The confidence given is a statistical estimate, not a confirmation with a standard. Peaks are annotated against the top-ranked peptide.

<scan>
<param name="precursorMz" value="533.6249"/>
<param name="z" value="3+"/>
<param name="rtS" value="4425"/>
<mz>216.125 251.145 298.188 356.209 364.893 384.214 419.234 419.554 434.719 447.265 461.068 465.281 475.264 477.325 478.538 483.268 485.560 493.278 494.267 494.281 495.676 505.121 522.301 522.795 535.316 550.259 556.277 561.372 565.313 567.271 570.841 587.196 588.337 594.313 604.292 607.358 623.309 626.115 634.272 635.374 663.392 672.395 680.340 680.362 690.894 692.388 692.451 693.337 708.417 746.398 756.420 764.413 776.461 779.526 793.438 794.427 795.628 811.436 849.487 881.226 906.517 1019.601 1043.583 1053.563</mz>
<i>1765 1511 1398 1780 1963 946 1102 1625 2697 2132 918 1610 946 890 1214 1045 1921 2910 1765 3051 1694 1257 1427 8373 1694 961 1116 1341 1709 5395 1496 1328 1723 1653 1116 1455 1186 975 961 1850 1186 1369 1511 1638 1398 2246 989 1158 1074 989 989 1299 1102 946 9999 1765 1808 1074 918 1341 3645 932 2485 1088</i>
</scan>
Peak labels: 793.438 [y7]; 567.271 [y5]; 906.517 [y8]; 1043.583 [y9]; 635.374 [y11++]; 680.362 [y6]; 522.301 [y9++]; 690.894 [y12-H2O++]; 764.413 [y13++]; 693.337 [b6]; 550.259 [y5-NH3]
Match: AEELIHLIIGEFSK (99%)
Modified residues: none | Chemical formula: C74H119N17O22 | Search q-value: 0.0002 | Measured neutral mass: 1597.853 Da | Residues whose order the peaks leave open: G10-K14

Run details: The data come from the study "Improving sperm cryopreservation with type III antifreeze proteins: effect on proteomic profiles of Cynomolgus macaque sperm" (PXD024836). Sample details: organism: Macaca fascicularis; material: sperm. Protein digestion was performed with trypsin. The mass spectrometer was timsTOF Pro.